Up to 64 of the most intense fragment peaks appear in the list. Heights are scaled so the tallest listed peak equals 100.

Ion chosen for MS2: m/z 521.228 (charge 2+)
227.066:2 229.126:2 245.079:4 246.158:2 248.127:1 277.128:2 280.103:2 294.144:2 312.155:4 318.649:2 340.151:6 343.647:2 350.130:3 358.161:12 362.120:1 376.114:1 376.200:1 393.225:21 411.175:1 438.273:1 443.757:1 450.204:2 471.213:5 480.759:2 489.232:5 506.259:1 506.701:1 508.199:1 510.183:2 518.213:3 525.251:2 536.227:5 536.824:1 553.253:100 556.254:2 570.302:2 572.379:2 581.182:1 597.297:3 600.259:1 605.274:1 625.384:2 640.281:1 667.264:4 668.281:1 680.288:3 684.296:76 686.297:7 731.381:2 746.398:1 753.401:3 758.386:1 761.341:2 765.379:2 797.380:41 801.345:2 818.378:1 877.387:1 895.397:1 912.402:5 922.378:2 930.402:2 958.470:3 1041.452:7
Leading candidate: EDLMC(+57.02)FAR (99%)
Mods: carbamidomethylation on C5
Chemical formula: C43H68N12O14S2
Monoisotopic mass: 1040.4419 Da
Share of listed intensity explained: 76%
Cleavages seen: 6 of 7
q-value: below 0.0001
Neutral mass: 1040.441 Da
Peak assignments:
  553.253 y(4)+
  684.296 y(5)+
  797.380 y(6)+
  393.225 y(3)+
  358.161 b(3)+
  1041.452 precursor+
  340.151 b(3)-H2O+
  536.227 y(4)-NH3+
  912.402 y(7)+
  245.079 b(2)+
  667.264 y(5)-NH3+
  229.126 y(2)-NH3+
  277.128 y(4)++
  227.066 b(2)-H2O+
  510.183 int MC(+57.02)FA
  246.158 y(2)+
  376.200 y(3)-NH3+
  895.397 y(7)-NH3+

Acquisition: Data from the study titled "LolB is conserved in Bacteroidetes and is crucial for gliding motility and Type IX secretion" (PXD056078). Biological source: Flavobacterium johnsoniae. Digestion enzyme: trypsin. Tandem mass spectra were obtained on timsTOF Pro.